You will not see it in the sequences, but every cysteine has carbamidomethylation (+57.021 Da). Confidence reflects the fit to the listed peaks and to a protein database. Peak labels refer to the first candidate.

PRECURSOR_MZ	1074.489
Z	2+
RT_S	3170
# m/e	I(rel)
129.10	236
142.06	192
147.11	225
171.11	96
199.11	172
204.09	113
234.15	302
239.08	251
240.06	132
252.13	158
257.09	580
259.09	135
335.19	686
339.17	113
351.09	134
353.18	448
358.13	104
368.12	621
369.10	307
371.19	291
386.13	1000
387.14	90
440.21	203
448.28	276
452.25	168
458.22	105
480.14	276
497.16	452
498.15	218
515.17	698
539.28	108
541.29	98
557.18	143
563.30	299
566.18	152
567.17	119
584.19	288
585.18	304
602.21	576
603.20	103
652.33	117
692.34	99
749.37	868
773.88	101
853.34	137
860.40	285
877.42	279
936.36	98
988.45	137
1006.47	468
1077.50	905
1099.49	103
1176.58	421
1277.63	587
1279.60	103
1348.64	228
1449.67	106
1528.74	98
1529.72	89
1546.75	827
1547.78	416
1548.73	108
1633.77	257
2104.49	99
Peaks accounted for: -
Peptide matches: none found
Neutral mass: 2146.963 Da

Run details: The material is from Homo sapiens. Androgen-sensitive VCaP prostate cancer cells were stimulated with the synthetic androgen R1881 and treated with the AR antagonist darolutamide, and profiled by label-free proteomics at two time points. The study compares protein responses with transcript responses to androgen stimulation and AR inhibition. Sample details: strain: VCaP; material: prostate cancer cell line. The enzyme used for digestion was trypsin. Spectra were acquired by HCD fragmentation; the instrument was Q Exactive Plus.